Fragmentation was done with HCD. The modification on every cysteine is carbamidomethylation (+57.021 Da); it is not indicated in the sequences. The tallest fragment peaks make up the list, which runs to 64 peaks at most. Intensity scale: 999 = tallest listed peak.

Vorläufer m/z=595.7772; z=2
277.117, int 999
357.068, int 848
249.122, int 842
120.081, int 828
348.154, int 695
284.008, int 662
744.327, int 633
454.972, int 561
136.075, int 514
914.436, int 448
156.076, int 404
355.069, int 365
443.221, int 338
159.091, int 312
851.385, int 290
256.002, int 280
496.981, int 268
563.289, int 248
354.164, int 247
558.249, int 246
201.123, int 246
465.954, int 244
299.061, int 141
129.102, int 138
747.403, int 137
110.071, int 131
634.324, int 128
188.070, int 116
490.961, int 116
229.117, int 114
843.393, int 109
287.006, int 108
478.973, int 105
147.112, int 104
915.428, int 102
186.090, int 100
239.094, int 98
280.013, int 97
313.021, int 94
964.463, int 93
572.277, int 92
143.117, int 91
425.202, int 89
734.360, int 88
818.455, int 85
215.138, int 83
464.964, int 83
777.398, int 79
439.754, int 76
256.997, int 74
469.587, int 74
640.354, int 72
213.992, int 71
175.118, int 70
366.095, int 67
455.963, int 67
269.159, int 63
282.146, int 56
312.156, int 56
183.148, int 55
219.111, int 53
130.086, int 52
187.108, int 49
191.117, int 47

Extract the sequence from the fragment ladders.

In neutral form, the 2+ precursor at m/z 595.7772 has a mass of 1189.540 Da.

The y ladder begins at 19.018 (water plus a proton) and is read from the C-terminus:
y1 156.076: +137.058 = H
y2 269.159: +113.083 = L/I
y4 443.221: +174.062 = a mass that would fit S + S
y5 558.249: +115.028 = D
y6 744.327: +186.078 = W
y7 843.393: +99.066 = V
y8 914.436: +71.043 = A
From the final y ion to the full peptide (MH+): 276.11 = a gap consistent with E + F

b series | from N-terminus | start H+ (1.007):
b2 277.117: +276.110 = a gap consistent with E + F
b3 348.154: +71.037 = A

These steps get as far as {276.110}AVWD{174.062}LH, leaving the gaps open. Mass does not tell L from I, so L stands for either.

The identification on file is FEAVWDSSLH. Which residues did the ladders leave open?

276.110: FE, 276.111 by calculation
174.062: SS, 174.064 by calculation
Its calculated mass is 1189.540 Da, and the precursor gives 1189.540.

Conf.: 99%
Matched peaks: imm. H = 110.071 | imm. F = 120.081 | y1 = 156.076 | imm. W = 159.091 | int. SL = 201.123 | a2 = 249.122 | y2 = 269.159 | b2 = 277.117 | b3 = 348.154 | y4 = 443.221 | y5 = 558.249 | y6 = 744.327 | y7 = 843.393 | y8 = 914.436